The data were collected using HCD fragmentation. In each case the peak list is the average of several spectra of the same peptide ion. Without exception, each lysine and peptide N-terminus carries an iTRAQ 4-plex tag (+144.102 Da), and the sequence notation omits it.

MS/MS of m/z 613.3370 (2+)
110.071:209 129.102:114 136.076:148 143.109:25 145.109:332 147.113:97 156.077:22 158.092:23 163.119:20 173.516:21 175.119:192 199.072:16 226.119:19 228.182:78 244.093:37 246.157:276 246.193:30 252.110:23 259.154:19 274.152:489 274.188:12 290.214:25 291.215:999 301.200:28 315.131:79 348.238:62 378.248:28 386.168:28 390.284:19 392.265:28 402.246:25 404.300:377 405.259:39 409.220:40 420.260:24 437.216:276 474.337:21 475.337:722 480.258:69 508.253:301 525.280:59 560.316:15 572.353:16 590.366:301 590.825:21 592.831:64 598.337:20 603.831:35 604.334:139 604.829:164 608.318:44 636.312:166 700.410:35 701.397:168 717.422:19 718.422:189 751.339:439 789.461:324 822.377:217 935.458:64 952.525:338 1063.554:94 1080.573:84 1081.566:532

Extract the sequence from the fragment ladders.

In neutral form, the 2+ precursor at m/z 613.3370 has a mass of 1224.659 Da.

y series, read from the C-terminus, beginning at water plus a proton (19.018):
y1 291.215: +272.197 = K(+144.10)
y2 404.300: +113.085 = L/I
y3 475.337: +71.037 = A
y4 590.366: +115.029 = D
y5 718.422: +128.056 = Q
y6 789.461: +71.039 = A
y7 952.525: +163.064 = Y
MH+ exceeds the last y ion by 273.14, corresponding to E with the terminal +144.10

b-ion series, N-terminus onward, starting at 1.007 (a proton):
b1 274.152: +273.145 = E with the terminal +144.10
b2 437.216: +163.064 = Y
b3 508.253: +71.037 = A
b4 636.312: +128.059 = Q
b5 751.339: +115.027 = D
b6 822.377: +71.038 = A
b7 935.458: +113.081 = L/I
Going from the last b ion to the whole peptide (MH+ minus water): 272.20 = K(+144.10)

The peptide in the match is EYAQDALK, at 1224.659 Da by calculation. These steps cannot tell L from I.

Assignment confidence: 0.99
Fragment ions: Imm-Y (136.076), intact tag (145.109), internal-QD (244.093), a1 (246.157), b1 (274.152), y1-NH3 (274.188), y1 (291.215), internal-AQD (315.131), internal-AQDA (386.168), y2 (404.300), a2 (409.220), b2 (437.216), y3 (475.337), a3 (480.258), b3 (508.253), y4-H2O (572.353), y4 (590.366), parent-H2O 2+ (604.334), parent-NH3 2+ (604.829), a4 (608.318), b4 (636.312), y5-H2O (700.410), y5-NH3 (701.397), y5 (718.422), b5 (751.339), y6 (789.461), b6 (822.377), b7 (935.458), y7 (952.525)